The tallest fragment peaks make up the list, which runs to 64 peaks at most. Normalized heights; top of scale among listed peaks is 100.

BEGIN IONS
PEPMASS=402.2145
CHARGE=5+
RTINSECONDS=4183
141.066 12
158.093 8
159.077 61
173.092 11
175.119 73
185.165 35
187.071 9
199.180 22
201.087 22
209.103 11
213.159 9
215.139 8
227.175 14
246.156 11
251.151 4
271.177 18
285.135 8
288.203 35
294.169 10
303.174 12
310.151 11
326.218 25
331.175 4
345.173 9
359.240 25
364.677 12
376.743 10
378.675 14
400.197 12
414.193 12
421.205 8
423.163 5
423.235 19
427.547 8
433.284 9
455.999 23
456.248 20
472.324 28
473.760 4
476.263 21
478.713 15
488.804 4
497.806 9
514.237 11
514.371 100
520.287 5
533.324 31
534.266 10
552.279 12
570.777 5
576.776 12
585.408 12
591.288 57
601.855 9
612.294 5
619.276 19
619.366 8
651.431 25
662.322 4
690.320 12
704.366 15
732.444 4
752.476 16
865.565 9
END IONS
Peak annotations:
mz,ion
175.119,y1
288.203,y2
514.371,y4
651.431,y5
326.218,y5++
752.476,y6
376.743,y6++
865.565,y7
433.284,y7++
497.806,y8++
533.324,y9++
601.855,y10++
187.071,b2
158.093,y1-NH3
271.177,y2-NH3
488.804,y8-H2O++
159.077,a2
173.092,int(EA-CO)
199.180,int(LL-CO)
201.087,int(EA)
209.103,int(HA)
215.139,int(LT)
227.175,int(LL)
251.151,int(HL)
285.135,int(FH)
First choice: DADREAFHAELTHLLLR
Confidence: very strong, 99%
Modifications: none; Molecular formula: C88H139N27O27; Theoretical neutral mass: 2006.0334 Da; Error: +1.4 ppm; Intensity explained: 51%; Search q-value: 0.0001; Source protein: Vitamin B12-dependent ribonucleotide reductase (MXAN_2925, Q1D887); Protein positions: 125-141; Order not shown by the fragments: D1-A2, D3-F7

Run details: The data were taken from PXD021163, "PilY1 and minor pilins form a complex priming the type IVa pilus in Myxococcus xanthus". Taxon: Myxococcus xanthus DK 1622. The enzyme used for digestion was trypsin. Instrument for these spectra: Q Exactive.